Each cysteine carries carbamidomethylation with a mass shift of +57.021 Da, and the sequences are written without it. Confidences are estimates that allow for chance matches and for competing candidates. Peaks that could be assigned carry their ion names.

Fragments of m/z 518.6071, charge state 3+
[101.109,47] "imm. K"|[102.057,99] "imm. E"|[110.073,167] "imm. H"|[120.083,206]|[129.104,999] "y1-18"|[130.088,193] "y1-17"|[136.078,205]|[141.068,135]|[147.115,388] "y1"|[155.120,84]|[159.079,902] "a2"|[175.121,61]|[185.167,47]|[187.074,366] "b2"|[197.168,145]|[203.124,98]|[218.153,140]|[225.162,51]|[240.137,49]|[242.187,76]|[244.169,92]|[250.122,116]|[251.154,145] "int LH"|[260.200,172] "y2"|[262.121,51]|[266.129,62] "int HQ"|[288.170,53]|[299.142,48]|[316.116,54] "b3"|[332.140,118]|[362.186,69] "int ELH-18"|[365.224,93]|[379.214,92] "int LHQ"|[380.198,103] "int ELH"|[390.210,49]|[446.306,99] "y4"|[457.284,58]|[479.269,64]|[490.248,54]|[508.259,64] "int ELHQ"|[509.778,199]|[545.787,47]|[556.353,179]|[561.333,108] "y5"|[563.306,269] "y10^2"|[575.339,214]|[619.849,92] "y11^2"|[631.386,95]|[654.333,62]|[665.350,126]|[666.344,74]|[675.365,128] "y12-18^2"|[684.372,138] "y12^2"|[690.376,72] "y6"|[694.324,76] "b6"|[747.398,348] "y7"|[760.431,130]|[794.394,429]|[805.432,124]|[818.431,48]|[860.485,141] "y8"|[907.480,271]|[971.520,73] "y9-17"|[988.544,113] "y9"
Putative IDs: {"DAELHQIGEDSVLK": 0.99}
Mods: none; Matched intensity: 58%; Taxon: Carnobacterium divergens; Stretches of unproven order: D1-A2, S11-V12
Probable co-eluting peptide: KIEWNFAK, 2+, precursor 518.29. Ions: y2 218.15, b2 242.19, y3 365.22, y4 479.27, y5 665.35, y6 794.39, b6 818.43, y7 907.48

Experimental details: Recorded for this sample: material: bacterial cells; medium: meat simulation medium; time: exponential growth phase. The protease used was trypsin. Precursors were fragmented using HCD; instrument: Q Exactive HF-X.